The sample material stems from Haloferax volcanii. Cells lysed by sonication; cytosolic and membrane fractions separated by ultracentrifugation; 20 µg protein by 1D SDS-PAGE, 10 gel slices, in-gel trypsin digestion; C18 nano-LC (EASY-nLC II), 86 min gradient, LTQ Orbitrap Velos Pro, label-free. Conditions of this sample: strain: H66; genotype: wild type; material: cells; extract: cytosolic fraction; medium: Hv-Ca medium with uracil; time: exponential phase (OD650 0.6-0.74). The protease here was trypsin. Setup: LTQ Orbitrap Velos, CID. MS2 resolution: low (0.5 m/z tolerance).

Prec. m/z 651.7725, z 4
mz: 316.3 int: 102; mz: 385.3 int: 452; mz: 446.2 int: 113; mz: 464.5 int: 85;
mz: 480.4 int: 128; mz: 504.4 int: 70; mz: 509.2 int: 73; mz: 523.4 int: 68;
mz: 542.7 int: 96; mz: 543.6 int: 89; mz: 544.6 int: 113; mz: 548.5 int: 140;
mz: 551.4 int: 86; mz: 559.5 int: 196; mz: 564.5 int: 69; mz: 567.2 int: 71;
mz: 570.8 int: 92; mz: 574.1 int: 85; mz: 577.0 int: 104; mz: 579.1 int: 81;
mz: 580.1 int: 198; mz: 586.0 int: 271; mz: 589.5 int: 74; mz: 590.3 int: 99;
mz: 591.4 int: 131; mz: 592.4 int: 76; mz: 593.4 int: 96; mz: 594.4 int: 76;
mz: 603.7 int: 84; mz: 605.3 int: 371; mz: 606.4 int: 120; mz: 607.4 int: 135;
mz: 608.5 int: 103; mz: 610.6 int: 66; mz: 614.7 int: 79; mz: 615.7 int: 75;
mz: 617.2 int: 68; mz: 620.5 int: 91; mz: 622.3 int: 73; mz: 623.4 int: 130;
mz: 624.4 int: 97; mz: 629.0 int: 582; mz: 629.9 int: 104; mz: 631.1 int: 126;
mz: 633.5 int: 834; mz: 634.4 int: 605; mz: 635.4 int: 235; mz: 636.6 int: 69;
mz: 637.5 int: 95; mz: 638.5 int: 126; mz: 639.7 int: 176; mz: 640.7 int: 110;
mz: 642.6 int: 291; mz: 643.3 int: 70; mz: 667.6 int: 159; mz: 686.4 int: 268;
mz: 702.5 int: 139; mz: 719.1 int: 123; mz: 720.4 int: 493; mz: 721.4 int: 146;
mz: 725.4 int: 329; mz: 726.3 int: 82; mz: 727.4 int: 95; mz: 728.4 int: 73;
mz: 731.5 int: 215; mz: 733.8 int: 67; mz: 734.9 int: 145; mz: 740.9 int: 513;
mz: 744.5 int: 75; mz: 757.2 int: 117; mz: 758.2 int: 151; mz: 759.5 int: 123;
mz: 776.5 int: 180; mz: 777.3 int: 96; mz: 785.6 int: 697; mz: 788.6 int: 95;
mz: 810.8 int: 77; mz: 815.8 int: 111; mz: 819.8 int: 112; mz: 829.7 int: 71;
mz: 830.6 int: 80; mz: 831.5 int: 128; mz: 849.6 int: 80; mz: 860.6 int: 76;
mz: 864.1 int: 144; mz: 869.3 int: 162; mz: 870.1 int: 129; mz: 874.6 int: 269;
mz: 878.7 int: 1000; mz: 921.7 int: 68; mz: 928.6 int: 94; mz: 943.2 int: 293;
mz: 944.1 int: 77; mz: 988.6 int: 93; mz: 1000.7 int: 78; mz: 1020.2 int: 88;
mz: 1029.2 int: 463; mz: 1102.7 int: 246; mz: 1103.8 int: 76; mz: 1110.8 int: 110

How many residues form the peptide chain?
The peptide is 21 residues long.

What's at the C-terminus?
R, arginine.

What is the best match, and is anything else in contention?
{"EWFEHHTGEDADDWEDGYPIR": 0.99}

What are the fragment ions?
878.7 is b14++ | 633.5 is y10++ | 785.6 is b13++ | 629.0 is b15+++ | 740.9 is b18+++ | 720.4 is y6 | 1029.2 is b17++ | 385.3 is y3 | 605.3 is y5 | 943.2 is b15++ | 721.4 is y6 M+1 | 548.5 is y4 | 606.4 is y5 M+1 | 1110.8 is b18++ | 849.6 is y7

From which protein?
Vitamin B12-dependent ribonucleotide reductase (JK351_13515, A0A8T5CFG5), residues 598 to 618.

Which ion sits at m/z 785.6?
The m/z 785.6 peak is b13++, meaning the first 13 residues (EWFEHHTGEDADD), charge 2+.